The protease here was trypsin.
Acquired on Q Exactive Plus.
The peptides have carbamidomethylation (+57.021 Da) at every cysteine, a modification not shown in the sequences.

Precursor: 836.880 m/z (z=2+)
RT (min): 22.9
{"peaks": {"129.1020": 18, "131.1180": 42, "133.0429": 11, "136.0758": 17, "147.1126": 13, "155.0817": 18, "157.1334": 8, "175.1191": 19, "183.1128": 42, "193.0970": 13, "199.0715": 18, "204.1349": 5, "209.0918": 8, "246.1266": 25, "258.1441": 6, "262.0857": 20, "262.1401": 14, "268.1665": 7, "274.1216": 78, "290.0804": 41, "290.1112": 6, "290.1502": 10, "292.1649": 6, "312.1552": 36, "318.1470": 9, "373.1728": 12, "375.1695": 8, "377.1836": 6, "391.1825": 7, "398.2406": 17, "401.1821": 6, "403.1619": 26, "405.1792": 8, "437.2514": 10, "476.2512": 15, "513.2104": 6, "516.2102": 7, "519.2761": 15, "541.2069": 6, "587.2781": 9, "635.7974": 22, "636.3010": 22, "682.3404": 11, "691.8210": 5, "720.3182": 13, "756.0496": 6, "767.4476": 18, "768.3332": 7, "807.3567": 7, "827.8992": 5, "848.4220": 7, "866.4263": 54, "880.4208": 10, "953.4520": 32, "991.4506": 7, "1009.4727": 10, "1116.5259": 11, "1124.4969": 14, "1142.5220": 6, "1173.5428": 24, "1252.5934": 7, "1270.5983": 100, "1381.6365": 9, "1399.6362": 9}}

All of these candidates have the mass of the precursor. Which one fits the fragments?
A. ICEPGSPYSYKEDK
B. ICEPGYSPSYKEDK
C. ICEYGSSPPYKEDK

Answer B: ICEPGYSPSYKEDK.

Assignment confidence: 99%
Fragment assignments: 129.1020 -> y1-H2O, 133.0429 -> Imm-C(cam), 136.0758 -> Imm-Y, 147.1126 -> y1, 155.0817 -> PG internal, 246.1266 -> a2, 258.1441 -> KE internal, 262.0857 -> CE-CO internal, 262.1401 -> y2, 274.1216 -> b2, 290.0804 -> CE internal, 292.1649 -> YK internal, 318.1470 -> PGY internal, 373.1728 -> y3-H2O, 375.1695 -> a3, 391.1825 -> y3, 403.1619 -> b3, 405.1792 -> PGYS internal, 476.2512 -> PSYK internal, 519.2761 -> y4, 587.2781 -> y10++, 635.7974 -> y11++, 636.3010 -> y11++ isotope, 682.3404 -> y5, 720.3182 -> PSYKED internal, 848.4220 -> y7-H2O, 866.4263 -> y7, 953.4520 -> y8, 1116.5259 -> y9, 1173.5428 -> y10, 1252.5934 -> y11-H2O, 1270.5983 -> y11, 1381.6365 -> y12-H2O, 1399.6362 -> y12